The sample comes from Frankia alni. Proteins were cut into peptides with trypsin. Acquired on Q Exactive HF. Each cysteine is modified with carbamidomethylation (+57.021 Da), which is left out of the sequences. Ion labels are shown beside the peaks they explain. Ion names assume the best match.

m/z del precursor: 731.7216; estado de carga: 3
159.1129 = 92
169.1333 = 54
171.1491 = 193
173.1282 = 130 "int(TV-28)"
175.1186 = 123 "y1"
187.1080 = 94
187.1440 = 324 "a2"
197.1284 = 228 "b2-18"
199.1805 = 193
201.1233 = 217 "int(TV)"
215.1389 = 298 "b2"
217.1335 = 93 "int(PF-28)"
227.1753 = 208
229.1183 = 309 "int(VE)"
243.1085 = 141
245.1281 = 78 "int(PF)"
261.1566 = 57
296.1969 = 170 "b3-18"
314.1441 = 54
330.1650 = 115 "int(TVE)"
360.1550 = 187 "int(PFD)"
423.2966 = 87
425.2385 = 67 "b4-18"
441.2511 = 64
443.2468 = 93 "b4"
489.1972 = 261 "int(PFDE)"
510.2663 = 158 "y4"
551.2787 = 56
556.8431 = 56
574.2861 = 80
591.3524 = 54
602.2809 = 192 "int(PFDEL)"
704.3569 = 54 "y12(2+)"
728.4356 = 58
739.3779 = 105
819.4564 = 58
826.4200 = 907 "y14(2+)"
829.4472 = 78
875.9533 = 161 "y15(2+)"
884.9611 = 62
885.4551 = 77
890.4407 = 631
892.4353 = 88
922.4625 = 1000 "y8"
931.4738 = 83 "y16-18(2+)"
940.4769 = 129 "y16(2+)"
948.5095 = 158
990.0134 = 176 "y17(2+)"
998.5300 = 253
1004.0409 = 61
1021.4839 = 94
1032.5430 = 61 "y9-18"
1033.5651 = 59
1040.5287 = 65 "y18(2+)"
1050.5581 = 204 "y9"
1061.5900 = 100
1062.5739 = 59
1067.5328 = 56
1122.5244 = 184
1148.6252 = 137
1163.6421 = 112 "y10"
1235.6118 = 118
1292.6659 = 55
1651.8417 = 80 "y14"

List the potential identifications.
LTVEVPFDELKPSLDATYR (confident)

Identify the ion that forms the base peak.
m/z 922.4625 is labelled y8, which refers to the last 8 residues (PSLDATYR), charge 1+.

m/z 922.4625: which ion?
The ion observed at m/z 922.4625 is y8. It represents the last 8 residues (PSLDATYR), charge 1+.